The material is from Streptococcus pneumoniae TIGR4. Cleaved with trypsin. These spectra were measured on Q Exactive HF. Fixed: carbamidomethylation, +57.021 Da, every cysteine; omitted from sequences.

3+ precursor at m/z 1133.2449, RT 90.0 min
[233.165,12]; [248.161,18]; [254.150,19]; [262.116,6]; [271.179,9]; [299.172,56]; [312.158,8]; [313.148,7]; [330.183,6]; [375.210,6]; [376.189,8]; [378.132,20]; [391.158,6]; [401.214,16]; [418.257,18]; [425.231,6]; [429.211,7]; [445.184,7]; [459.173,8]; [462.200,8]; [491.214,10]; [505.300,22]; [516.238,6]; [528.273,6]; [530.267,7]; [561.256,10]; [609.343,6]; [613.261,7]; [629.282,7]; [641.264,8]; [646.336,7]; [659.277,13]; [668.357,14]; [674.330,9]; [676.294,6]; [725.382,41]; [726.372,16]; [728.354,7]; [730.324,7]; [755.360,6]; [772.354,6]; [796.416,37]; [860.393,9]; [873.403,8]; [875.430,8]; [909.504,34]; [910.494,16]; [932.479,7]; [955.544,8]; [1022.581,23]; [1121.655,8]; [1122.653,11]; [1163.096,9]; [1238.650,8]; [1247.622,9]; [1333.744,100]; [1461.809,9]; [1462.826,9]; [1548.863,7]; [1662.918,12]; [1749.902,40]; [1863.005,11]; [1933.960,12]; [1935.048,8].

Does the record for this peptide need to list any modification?
No.

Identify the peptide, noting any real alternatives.
ANLFDDLDGLNFEAISNSKPDVILAGYSGITK
Conf.: 0.99

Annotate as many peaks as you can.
{"y2 +TK": 248.161, "y5 +SGI": 505.300, "y6 +Y": 668.357, "y7 +G": 725.382, "y8 +A": 796.416, "y9 +L": 909.504, "y10 +I": 1022.581, "y11 +V": 1121.655, "y13 +PD": 1333.744, "y14 +K": 1461.809, "y15 +S": 1548.863, "y16 +N": 1662.918, "y18 +IS": 1863.005, "b3 +ANL": 299.172, "b5 +FD": 561.256, "b6 +D": 676.294, "y24-18^2": 1238.650, "b4-17": 429.211, "b6-17": 659.277, "b7-17": 772.354, "a3": 271.179, "PDV internal": 312.158, "LFD internal": 376.189, "FDD internal": 378.132, "NFE internal": 391.158, "DDLD internal": 459.173, "NFEA internal": 462.200, "LFDD internal": 491.214}

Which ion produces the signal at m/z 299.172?
The peak at m/z 299.172 is b3: the first 3 residues (ANL), charge 1+.

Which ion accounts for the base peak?
It is y13 at m/z 1333.744: the last 13 residues (PDVILAGYSGITK), charge 1+.

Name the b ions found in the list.
b3, b5 and b6.